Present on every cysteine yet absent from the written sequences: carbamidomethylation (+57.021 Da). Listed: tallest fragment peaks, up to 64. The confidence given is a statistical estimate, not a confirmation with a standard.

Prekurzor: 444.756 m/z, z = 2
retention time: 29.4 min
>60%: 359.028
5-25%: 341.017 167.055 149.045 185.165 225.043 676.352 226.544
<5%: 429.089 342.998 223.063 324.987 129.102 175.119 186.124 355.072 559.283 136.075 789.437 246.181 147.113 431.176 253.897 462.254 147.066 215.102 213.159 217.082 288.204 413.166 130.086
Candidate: VIDVSEVK (fairly high)
Elemental formula: C39H69N9O14; Share of listed intensity explained: 11%; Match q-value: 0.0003; Observed mass: 887.497 Da
Identified fragments:
- 147.113: y1
- 246.181: y2
- 462.254: y4
- 676.352: y6
- 789.437: y7
- 213.159: b2
- 129.102: y1-18
- 130.086: y1-17
- 185.165: a2

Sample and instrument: The sample was prepared from Fomitopsis pinicola. Digestion of the proteins employed trypsin. The data come from Orbitrap Exploris 480.